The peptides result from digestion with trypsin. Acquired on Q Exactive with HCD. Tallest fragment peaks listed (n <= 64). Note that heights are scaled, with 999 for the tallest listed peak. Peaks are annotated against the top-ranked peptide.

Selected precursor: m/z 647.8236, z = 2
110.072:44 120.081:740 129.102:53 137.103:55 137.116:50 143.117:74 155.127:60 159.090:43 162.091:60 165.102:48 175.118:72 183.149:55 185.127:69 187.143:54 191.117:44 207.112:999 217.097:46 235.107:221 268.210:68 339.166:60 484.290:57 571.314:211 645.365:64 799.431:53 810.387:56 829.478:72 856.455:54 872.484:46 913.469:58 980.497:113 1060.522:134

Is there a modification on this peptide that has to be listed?
Yes, list a heavy SILAC label on K11.

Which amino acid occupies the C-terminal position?
K = lysine.

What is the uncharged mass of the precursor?
1293.633 Da, calculated as (m/z − 1.00728) × 2.

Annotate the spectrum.
155.127 y_1 +K(+8), 268.210 y_2 +L, 484.290 y_4 +SE, 571.314 y_5 +S, 913.469 y_8 +DNI, 235.107 b_2 +SF, 137.116 y_1-H2O, 217.097 b_2-H2O, 207.112 a_2, 120.081 F immonium

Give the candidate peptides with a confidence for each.
- SFFDNISSELK(+8) (almost certain)

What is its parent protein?
Protein LSM14 homolog B (LSM14B, Q9BX40), residues 317 to 327.